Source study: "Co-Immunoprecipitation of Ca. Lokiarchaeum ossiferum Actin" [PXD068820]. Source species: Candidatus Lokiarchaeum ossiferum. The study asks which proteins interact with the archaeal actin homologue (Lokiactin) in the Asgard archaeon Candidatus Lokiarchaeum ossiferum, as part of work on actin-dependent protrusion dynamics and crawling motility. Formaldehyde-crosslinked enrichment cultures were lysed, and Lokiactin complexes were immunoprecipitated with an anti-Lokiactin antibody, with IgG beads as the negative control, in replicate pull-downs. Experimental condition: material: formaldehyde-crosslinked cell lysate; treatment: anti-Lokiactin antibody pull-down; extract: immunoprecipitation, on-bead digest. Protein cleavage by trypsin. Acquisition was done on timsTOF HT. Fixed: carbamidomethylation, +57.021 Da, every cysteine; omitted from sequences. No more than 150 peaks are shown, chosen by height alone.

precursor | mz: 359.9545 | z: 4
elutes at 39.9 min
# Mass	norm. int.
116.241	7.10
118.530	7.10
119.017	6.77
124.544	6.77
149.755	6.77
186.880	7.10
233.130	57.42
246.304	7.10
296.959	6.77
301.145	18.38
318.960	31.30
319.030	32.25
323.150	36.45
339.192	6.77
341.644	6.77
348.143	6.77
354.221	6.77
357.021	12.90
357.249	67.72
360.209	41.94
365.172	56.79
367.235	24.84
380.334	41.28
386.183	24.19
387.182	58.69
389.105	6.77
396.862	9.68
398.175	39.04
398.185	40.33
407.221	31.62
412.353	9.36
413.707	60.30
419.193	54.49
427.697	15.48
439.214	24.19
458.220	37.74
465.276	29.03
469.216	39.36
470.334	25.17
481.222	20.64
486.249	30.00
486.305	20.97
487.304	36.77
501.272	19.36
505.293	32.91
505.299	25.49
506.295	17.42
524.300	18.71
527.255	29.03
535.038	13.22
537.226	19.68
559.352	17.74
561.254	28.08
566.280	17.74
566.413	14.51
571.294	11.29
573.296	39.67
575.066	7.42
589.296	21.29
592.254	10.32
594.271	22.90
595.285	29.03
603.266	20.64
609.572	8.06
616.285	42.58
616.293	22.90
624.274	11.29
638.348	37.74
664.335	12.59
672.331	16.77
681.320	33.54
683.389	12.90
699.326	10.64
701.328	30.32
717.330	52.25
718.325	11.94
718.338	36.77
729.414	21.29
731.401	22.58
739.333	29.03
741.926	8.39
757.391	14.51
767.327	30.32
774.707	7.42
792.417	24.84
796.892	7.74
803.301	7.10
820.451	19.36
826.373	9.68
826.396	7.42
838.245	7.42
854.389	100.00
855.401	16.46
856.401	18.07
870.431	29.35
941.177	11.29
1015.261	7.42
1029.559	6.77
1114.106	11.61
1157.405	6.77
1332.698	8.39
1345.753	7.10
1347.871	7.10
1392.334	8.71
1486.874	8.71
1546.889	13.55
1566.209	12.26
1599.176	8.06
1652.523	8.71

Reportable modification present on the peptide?
The answer is no.

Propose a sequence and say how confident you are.
PYHAFTHIIPLK
Confidence: almost certain

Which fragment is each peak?
a2 = 233.130, y3 = 357.249, FTH internal = 386.183, b3 = 398.185, b7 2+ = 427.697, THII internal = 465.276, b4 = 469.216, y4 = 470.334, b5 = 616.285, b6-H2O = 699.326, b6 = 717.330, b6 isotope = 718.338, a7 = 826.396, b7 = 854.389

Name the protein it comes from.
HTH arsR-type domain-containing protein (NEF87_003809, A0ABY6HYA0), residues 209 to 220.

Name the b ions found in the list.
b3, b4, b5, b6 and b7.

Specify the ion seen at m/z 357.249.
m/z 357.249 represents y3, namely the last 3 residues (PLK), charge 1+.